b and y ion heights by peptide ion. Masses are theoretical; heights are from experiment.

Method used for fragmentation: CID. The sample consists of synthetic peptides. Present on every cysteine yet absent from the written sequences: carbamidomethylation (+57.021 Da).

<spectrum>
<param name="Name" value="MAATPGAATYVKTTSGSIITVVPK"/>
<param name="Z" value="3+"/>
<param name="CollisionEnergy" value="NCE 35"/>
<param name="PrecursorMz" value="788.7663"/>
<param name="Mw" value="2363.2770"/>
<peak_list>
<ion x="244.166" rel="2" assignment="y2"/>
<ion x="272.179" rel="1" assignment="y5 2+"/>
<ion x="274.122" rel="2" assignment="b3"/>
<ion x="343.234" rel="1" assignment="y3"/>
<ion x="375.170" rel="7" assignment="b4"/>
<ion x="385.263" rel="1" assignment="y7 2+"/>
<ion x="442.302" rel="1" assignment="y4"/>
<ion x="457.289" rel="1" assignment="y9 2+"/>
<ion x="472.222" rel="1" assignment="b5"/>
<ion x="529.244" rel="1" assignment="b6"/>
<ion x="543.350" rel="2" assignment="y5"/>
<ion x="551.329" rel="1" assignment="y11 2+"/>
<ion x="600.281" rel="1" assignment="b7"/>
<ion x="632.324" rel="1" assignment="b13 2+"/>
<ion x="656.434" rel="4" assignment="y6"/>
<ion x="671.318" rel="1" assignment="b8"/>
<ion x="682.848" rel="3" assignment="b14 2+"/>
<ion x="715.435" rel="7" assignment="y14 2+"/>
<ion x="726.364" rel="1" assignment="b15 2+"/>
<ion x="769.518" rel="2" assignment="y7"/>
<ion x="772.366" rel="3" assignment="b9"/>
<ion x="796.967" rel="1" assignment="y15 2+"/>
<ion x="798.390" rel="1" assignment="b17 2+"/>
<ion x="847.490" rel="2" assignment="y16 2+"/>
<ion x="854.932" rel="1" assignment="b18 2+"/>
<ion x="856.550" rel="1" assignment="y8"/>
<ion x="883.009" rel="3" assignment="y17 2+"/>
<ion x="911.474" rel="2" assignment="b19 2+"/>
<ion x="913.572" rel="3" assignment="y9"/>
<ion x="918.527" rel="2" assignment="y18 2+"/>
<ion x="935.429" rel="1" assignment="b10"/>
<ion x="947.038" rel="6" assignment="y19 2+"/>
<ion x="995.565" rel="100" assignment="y20 2+"/>
<ion x="1000.604" rel="4" assignment="y10"/>
<ion x="1034.498" rel="1" assignment="b11"/>
<ion x="1046.088" rel="15" assignment="y21 2+"/>
<ion x="1061.067" rel="3" assignment="b22 2+"/>
<ion x="1081.607" rel="26" assignment="y22 2+"/>
<ion x="1101.651" rel="1" assignment="y11"/>
<ion x="1109.593" rel="1" assignment="b23 2+"/>
<ion x="1117.126" rel="7" assignment="y23 2+"/>
<ion x="1162.593" rel="1" assignment="b12"/>
<ion x="1202.699" rel="1" assignment="y12"/>
<ion x="1263.640" rel="1" assignment="b13"/>
<ion x="1330.794" rel="1" assignment="y13"/>
<ion x="1364.688" rel="1" assignment="b14"/>
<ion x="1429.862" rel="1" assignment="y14"/>
<ion x="1451.720" rel="1" assignment="b15"/>
<ion x="1592.926" rel="1" assignment="y15"/>
<ion x="1693.974" rel="1" assignment="y16"/>
</peak_list>
</spectrum>

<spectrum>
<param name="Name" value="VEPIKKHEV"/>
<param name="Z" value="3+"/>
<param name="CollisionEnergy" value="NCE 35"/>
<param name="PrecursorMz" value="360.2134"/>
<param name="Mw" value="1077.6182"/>
<peak_list>
<ion x="118.086" rel="1" assignment="y1"/>
<ion x="229.118" rel="16" assignment="b2"/>
<ion x="247.129" rel="1" assignment="y2"/>
<ion x="256.645" rel="1" assignment="y4 2+"/>
<ion x="284.179" rel="1" assignment="b5 2+"/>
<ion x="320.692" rel="1" assignment="y5 2+"/>
<ion x="348.226" rel="7" assignment="b6 2+"/>
<ion x="377.235" rel="1" assignment="y6 2+"/>
<ion x="384.188" rel="1" assignment="y3"/>
<ion x="416.756" rel="3" assignment="b7 2+"/>
<ion x="425.761" rel="100" assignment="y7 2+"/>
<ion x="481.277" rel="7" assignment="b8 2+"/>
<ion x="490.282" rel="13" assignment="y8 2+"/>
<ion x="512.283" rel="1" assignment="y4"/>
<ion x="567.350" rel="1" assignment="b5"/>
<ion x="640.378" rel="1" assignment="y5"/>
</peak_list>
</spectrum>

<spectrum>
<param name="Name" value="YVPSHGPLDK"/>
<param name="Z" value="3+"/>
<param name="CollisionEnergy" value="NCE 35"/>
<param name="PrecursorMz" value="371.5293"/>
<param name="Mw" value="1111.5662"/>
<peak_list>
<ion x="131.574" rel="1" assignment="y2 2+"/>
<ion x="147.113" rel="1" assignment="y1"/>
<ion x="263.139" rel="15" assignment="b2"/>
<ion x="265.153" rel="1" assignment="y5 2+"/>
<ion x="292.645" rel="1" assignment="b5 2+"/>
<ion x="321.156" rel="1" assignment="b6 2+"/>
<ion x="333.682" rel="1" assignment="y6 2+"/>
<ion x="360.192" rel="1" assignment="b3"/>
<ion x="375.224" rel="1" assignment="y3"/>
<ion x="377.198" rel="1" assignment="y7 2+"/>
<ion x="425.725" rel="100" assignment="y8 2+"/>
<ion x="426.224" rel="100" assignment="b8 2+"/>
<ion x="447.224" rel="1" assignment="b4"/>
<ion x="472.277" rel="1" assignment="y4"/>
<ion x="475.259" rel="1" assignment="y9 2+"/>
<ion x="483.738" rel="1" assignment="b9 2+"/>
<ion x="529.298" rel="1" assignment="y5"/>
<ion x="584.283" rel="1" assignment="b5"/>
<ion x="641.304" rel="1" assignment="b6"/>
<ion x="666.357" rel="1" assignment="y6"/>
<ion x="753.389" rel="1" assignment="y7"/>
</peak_list>
</spectrum>

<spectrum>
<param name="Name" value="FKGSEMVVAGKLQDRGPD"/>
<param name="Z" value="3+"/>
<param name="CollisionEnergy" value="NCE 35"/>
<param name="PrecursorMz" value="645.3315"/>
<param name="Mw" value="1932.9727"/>
<peak_list>
<ion x="222.614" rel="1" assignment="y4 2+"/>
<ion x="231.098" rel="2" assignment="y2"/>
<ion x="275.137" rel="1" assignment="b5 2+"/>
<ion x="276.171" rel="4" assignment="b2"/>
<ion x="280.127" rel="1" assignment="y5 2+"/>
<ion x="288.119" rel="1" assignment="y3"/>
<ion x="333.192" rel="1" assignment="b3"/>
<ion x="344.156" rel="1" assignment="y6 2+"/>
<ion x="390.191" rel="1" assignment="b7 2+"/>
<ion x="400.698" rel="1" assignment="y7 2+"/>
<ion x="420.224" rel="1" assignment="b4"/>
<ion x="439.726" rel="1" assignment="b8 2+"/>
<ion x="444.220" rel="4" assignment="y4"/>
<ion x="464.746" rel="1" assignment="y8 2+"/>
<ion x="475.244" rel="1" assignment="b9 2+"/>
<ion x="493.257" rel="2" assignment="y9 2+"/>
<ion x="528.775" rel="2" assignment="y10 2+"/>
<ion x="549.267" rel="1" assignment="b5"/>
<ion x="559.247" rel="3" assignment="y5"/>
<ion x="567.802" rel="1" assignment="b11 2+"/>
<ion x="578.309" rel="2" assignment="y11 2+"/>
<ion x="624.344" rel="5" assignment="b12 2+"/>
<ion x="680.307" rel="1" assignment="b6"/>
<ion x="687.306" rel="4" assignment="y6"/>
<ion x="688.374" rel="1" assignment="b13 2+"/>
<ion x="693.364" rel="3" assignment="y13 2+"/>
<ion x="745.887" rel="5" assignment="b14 2+"/>
<ion x="757.885" rel="4" assignment="y14 2+"/>
<ion x="779.376" rel="2" assignment="b7"/>
<ion x="800.390" rel="7" assignment="y7"/>
<ion x="801.401" rel="8" assignment="y15 2+"/>
<ion x="823.938" rel="2" assignment="b15 2+"/>
<ion x="829.912" rel="100" assignment="y16 2+"/>
<ion x="852.448" rel="2" assignment="b16 2+"/>
<ion x="878.444" rel="2" assignment="b8"/>
<ion x="893.959" rel="3" assignment="y17 2+"/>
<ion x="900.975" rel="1" assignment="b17 2+"/>
<ion x="928.485" rel="1" assignment="y8"/>
<ion x="949.481" rel="1" assignment="b9"/>
<ion x="985.506" rel="3" assignment="y9"/>
<ion x="1006.503" rel="1" assignment="b10"/>
<ion x="1056.543" rel="3" assignment="y10"/>
<ion x="1134.598" rel="1" assignment="b11"/>
<ion x="1155.612" rel="1" assignment="y11"/>
<ion x="1247.682" rel="1" assignment="b12"/>
<ion x="1254.680" rel="1" assignment="y12"/>
<ion x="1385.721" rel="1" assignment="y13"/>
</peak_list>
</spectrum>

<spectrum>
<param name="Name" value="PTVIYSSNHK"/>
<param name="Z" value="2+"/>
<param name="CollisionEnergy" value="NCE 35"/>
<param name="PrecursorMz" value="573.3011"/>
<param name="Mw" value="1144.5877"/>
<peak_list>
<ion x="199.108" rel="11" assignment="b2"/>
<ion x="284.172" rel="3" assignment="y2"/>
<ion x="298.176" rel="26" assignment="b3"/>
<ion x="368.175" rel="2" assignment="y6 2+"/>
<ion x="398.215" rel="8" assignment="y3"/>
<ion x="411.260" rel="28" assignment="b4"/>
<ion x="424.717" rel="2" assignment="y7 2+"/>
<ion x="474.251" rel="31" assignment="y8 2+"/>
<ion x="485.247" rel="11" assignment="y4"/>
<ion x="500.248" rel="9" assignment="b9 2+"/>
<ion x="524.775" rel="27" assignment="y9 2+"/>
<ion x="661.356" rel="5" assignment="b6"/>
<ion x="735.342" rel="100" assignment="y6"/>
<ion x="748.388" rel="3" assignment="b7"/>
<ion x="848.426" rel="66" assignment="y7"/>
<ion x="862.430" rel="3" assignment="b8"/>
<ion x="947.495" rel="53" assignment="y8"/>
<ion x="999.489" rel="13" assignment="b9"/>
<ion x="1048.542" rel="7" assignment="y9"/>
</peak_list>
</spectrum>